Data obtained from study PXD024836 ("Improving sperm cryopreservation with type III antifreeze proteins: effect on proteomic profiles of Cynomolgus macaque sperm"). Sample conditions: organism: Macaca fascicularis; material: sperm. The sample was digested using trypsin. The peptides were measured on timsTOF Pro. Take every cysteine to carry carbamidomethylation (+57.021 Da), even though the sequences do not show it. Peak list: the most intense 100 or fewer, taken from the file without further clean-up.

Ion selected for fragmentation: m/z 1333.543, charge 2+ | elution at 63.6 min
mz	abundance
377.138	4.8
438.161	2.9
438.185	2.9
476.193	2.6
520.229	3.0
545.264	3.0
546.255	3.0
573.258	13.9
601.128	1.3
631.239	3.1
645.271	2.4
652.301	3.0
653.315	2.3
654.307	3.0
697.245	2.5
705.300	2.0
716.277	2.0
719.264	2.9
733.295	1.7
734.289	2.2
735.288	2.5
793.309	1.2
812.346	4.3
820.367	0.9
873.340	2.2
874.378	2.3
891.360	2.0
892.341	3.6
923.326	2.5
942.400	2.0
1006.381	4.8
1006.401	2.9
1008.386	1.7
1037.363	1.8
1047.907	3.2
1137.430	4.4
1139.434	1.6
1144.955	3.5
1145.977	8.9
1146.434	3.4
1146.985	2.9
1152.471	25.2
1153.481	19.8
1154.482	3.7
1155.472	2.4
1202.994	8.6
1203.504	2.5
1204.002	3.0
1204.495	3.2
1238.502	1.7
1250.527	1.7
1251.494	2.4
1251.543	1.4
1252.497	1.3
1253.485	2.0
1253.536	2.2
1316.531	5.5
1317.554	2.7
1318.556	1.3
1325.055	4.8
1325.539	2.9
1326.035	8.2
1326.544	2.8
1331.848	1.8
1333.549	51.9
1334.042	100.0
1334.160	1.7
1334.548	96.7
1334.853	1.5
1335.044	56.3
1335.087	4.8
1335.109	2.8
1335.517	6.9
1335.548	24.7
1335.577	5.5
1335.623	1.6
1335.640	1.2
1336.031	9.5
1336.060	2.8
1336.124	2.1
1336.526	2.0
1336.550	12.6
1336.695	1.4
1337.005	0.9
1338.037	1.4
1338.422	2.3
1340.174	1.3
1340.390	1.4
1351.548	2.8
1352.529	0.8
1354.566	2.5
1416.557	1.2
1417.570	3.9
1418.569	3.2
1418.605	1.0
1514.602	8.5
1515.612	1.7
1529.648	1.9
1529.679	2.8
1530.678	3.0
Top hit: DFNPVCGTDMITYPNECTLCMK
ID confidence: confident, 99%
Calculated monoisotopic mass: 2665.0991 Da; Bond coverage: 12 of 21; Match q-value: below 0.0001
Identified fragments: 377.138 b3+, 438.185 y3+, 573.258 b5+, 652.301 y5+, 705.300 a6+, 716.277 b6-NH3+, 733.295 b6+, 812.346 y6+, 873.340 b8-H2O+, 891.360 b8+, 1006.401 b9+, 1137.430 b10+, 1152.471 y9+, 1153.481 y9+ 13C, 1154.482 y9+ 13C2, 1250.527 b11+, 1325.055 prec-NH3++, 1333.549 prec++, 1334.042 prec++ 13C, 1334.548 prec++ 13C2, 1335.044 prec++ 13C3, 1351.548 b12+, 1514.602 b13+, 1515.612 b13+ 13C, 1529.679 y12+, 1530.678 y12+ 13C